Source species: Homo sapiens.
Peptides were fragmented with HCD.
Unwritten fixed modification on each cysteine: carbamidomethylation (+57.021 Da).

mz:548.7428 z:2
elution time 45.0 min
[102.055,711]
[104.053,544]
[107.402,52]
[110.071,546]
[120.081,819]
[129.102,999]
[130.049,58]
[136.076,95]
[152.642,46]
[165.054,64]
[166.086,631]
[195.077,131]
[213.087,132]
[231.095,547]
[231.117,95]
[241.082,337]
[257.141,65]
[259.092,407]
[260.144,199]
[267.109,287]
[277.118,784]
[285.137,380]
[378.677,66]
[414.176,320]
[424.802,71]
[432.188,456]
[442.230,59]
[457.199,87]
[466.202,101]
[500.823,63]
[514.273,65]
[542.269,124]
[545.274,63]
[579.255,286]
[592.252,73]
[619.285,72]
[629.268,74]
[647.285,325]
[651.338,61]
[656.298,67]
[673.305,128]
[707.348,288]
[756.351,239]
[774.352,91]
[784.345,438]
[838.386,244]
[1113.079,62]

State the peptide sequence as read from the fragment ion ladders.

The precursor ion (m/z 548.7428, charge 2+) has a neutral mass of 1095.471 Da.

The y-ion series, read from the C-terminus, with a start of 19.018 (water plus a proton):
y1 166.086: +147.068 = F
y3 432.188: +266.102 = possibly E + H
y4 579.255: +147.067 = F
y5 707.348: +128.093 = K
y6 838.386: +131.038 = M
Step from the final y ion to the whole peptide (MH+): 258.09 = possibly E + E

Partial sequence: [gap 258.09]MKF[gap 266.102]F.

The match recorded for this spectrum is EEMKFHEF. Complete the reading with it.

258.09 = EE (calculated 258.085)
266.102 = HE (calculated 266.102)
Calculated mass 1095.470 Da; observed 1095.471 Da.

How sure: 0.99
Labelled peaks: 102.055 is a1; 104.053 is Imm-M; 110.071 is Imm-H; 120.081 is Imm-F; 166.086 is y1; 231.095 is a2; 241.082 is b2-H2O; 259.092 is b2; 260.144 is int. MK; 267.109 is int. HE; 277.118 is y2-H2O; 414.176 is y3-H2O; 432.188 is y3; 457.199 is b7-H2O^2+; 466.202 is b7^2+; 542.269 is int. KFHE; 579.255 is y4; 647.285 is b5-H2O; 707.348 is y5; 784.345 is b6-H2O; 838.386 is y6